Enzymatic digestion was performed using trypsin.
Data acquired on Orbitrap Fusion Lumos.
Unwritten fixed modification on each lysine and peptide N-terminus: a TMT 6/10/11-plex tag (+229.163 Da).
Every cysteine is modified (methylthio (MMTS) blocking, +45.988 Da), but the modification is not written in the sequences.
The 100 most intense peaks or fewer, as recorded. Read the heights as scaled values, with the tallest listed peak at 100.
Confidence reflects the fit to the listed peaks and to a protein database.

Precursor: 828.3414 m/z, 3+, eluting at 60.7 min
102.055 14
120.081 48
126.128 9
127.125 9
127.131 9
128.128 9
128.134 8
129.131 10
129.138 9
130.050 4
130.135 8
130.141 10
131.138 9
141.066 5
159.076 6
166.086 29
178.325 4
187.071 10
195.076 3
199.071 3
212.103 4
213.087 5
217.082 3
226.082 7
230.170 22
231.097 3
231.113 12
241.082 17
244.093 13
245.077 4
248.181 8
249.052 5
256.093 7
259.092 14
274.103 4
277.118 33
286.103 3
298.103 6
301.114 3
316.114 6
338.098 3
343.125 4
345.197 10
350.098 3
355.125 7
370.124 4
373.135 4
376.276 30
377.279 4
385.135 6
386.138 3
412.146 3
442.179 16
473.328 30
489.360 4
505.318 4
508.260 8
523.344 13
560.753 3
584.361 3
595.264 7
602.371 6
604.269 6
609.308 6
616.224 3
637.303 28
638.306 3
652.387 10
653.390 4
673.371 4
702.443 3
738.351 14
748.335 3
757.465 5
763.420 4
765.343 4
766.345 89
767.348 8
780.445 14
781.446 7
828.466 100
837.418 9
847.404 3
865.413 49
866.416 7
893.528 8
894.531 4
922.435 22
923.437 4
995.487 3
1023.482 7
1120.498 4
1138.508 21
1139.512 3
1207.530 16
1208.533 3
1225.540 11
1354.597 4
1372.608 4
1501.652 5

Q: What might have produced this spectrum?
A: DYEEVGTDSFEEENEGEEF
Probability correct: 0.99
Lower-ranked matches: none

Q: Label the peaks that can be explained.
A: 102.055 imm. E; 120.081 imm. F; 126.128 tag reporter; 127.125 tag reporter; 127.131 tag reporter; 128.128 tag reporter; 128.134 tag reporter; 129.131 tag reporter; 129.138 tag reporter; 130.135 tag reporter; 130.141 tag reporter; 131.138 tag reporter; 141.066 internal-GT-H2O; 159.076 internal-GT; 166.086 y1; 187.071 internal-EG; 199.071 internal-TD-H2O; 217.082 internal-TD; 226.082 internal-EN-H2O; 230.170 tag ion; 231.097 internal-EE-CO; 241.082 internal-EE-H2O; 244.093 internal-EN; 256.093 internal-GTD-H2O; 259.092 internal-EE; 274.103 internal-GTD; 277.118 y2-H2O; 298.103 internal-EGE-H2O; 301.114 internal-NEG; 316.114 internal-EGE; 345.197 b1; 355.125 internal-EEN-H2O; 373.135 internal-EEN; 508.260 b2; 609.308 a3; 637.303 b3; 638.306 b3+i; 738.351 a4; 748.335 b4-H2O; 766.345 b4; 767.348 b4+i; 837.418 a5; 847.404 b5-H2O; 865.413 b5; 866.416 b5+i; 922.435 b6; 923.437 b6+i; 995.487 a7; 1023.482 b7; 1120.498 b8-H2O; 1138.508 b8; 1139.512 b8+i; 1207.530 b9-H2O; 1208.533 b9-H2O+i; 1225.540 b9; 1354.597 b10-H2O; 1372.608 b10; 1501.652 b11